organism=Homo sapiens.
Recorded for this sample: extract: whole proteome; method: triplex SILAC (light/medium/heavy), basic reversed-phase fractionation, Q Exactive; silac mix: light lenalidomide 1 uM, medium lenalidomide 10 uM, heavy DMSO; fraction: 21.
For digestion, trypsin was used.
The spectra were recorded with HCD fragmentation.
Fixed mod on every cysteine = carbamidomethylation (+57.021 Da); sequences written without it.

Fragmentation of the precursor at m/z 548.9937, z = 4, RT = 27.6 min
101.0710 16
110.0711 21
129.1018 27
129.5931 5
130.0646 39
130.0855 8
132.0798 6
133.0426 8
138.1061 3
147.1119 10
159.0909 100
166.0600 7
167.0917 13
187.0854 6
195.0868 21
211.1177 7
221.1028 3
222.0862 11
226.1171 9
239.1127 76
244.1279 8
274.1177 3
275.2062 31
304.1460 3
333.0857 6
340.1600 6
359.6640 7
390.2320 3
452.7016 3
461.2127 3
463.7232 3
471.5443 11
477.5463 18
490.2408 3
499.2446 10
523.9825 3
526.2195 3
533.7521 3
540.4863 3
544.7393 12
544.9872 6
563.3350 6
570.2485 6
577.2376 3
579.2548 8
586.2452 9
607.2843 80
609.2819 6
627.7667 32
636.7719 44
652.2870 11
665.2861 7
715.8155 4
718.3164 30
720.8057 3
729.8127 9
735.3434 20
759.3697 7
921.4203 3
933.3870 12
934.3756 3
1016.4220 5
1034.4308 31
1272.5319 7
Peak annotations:
- y1 +K, 147.1119
- y2 +K, 275.2062
- y2^2+, 138.1061
- y3 +D, 390.2320
- y5 +GC, 607.2843
- y5^2+, 304.1460
- y6 +Q, 735.3434
- y7 +W, 921.4203
- y7^2+, 461.2127
- y16^3+, 652.2870
- b2 +TH, 239.1127
- b3 +T, 340.1600
- b5 +GE, 526.2195
- b8^2+ +RPF, 463.7232
- b9^2+ +A, 499.2446
- b10^2+ +C, 579.2548
- b11 +D, 1272.5319
- b11^2+, 636.7719
- b12^2+ +W, 729.8127
- y1-18, 129.1018
- y1-17, 130.0855
- y2-17^2+, 129.5931
- y6-17, 718.3164
- y6-17^2+, 359.6640
- y7-17^2+, 452.7016
- b2-18, 221.1028
- b9-18^2+, 490.2408
- b10-18^2+, 570.2485
- b11-18^2+, 627.7667
- b12-18^2+, 720.8057
- a2, 211.1177
- parent-17^4+, 544.7393
- int. DK, 244.1279
- int. GCD, 333.0857
- imm. Q, 101.0710
- imm. H, 110.0711
- imm. C(cam), 133.0426
- imm. W, 159.0909
- parent-17^4+ isotope, 544.9872
Match: THTGERPFACDWQGCDKK
Confidence in the match: 0.99
Competing matches: none close
Modified residues: only the fixed ones; Elemental formula: C92H137N29O30S2; Theoretical neutral mass: 2191.9528 Da; Taxon: Homo sapiens; Observed mass: 2191.946 Da; Order taken from the database: T1-H2, G4-E5, R6-F8, G14-C15